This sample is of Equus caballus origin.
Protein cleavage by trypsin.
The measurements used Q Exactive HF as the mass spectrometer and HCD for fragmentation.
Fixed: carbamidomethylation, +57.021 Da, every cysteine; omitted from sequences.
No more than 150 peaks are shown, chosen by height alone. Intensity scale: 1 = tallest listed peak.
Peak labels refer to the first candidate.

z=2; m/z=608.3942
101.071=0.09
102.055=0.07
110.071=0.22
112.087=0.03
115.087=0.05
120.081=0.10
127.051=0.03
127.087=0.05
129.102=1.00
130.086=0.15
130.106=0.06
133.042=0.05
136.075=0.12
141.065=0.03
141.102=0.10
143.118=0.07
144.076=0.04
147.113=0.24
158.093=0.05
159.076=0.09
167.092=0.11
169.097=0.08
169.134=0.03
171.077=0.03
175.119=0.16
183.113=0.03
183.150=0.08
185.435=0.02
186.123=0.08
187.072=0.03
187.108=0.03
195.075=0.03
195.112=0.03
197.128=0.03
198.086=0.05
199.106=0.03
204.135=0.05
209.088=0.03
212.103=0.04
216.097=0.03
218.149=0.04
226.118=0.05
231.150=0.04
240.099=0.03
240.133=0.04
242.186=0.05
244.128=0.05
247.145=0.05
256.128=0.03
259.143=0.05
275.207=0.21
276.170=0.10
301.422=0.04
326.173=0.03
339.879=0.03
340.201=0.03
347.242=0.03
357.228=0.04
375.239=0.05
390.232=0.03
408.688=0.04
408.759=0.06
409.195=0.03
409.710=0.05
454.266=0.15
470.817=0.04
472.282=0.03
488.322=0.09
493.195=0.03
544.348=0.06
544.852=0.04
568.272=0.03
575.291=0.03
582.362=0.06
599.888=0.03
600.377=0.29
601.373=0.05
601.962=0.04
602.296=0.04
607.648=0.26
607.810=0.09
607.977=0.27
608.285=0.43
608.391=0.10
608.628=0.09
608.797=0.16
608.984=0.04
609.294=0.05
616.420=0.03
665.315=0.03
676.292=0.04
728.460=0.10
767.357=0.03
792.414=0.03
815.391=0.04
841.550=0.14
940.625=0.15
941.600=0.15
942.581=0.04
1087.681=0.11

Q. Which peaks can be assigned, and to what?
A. 120.081 is imm F, 129.102 is y1-H2O, 130.086 is y1-NH3, 130.106 is y1-H2O iso1, 147.113 is y1, 259.143 is b2-NH3, 275.207 is y2, 276.170 is b2, 326.173 is internal PID, 347.242 is a3, 357.228 is b3-H2O, 375.239 is b3, 390.232 is y3, 454.266 is internal KPID, 470.817 is y8^2, 488.322 is b4, 544.348 is y9^2, 544.852 is y9^2 iso1, 582.362 is y5-H2O, 599.888 is precursor-NH3^2, 600.377 is y5, 608.391 is precursor^2, 616.420 is b5, 728.460 is y6, 841.550 is y7, 940.625 is y8, 941.600 is b8, 1087.681 is y9

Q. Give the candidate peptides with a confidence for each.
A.
* KFVIKPIDKK (99%)

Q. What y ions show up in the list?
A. y1, y2, y3, y5, y6, y7, y8 and y9.

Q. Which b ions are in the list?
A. b2, b3, b4, b5 and b8.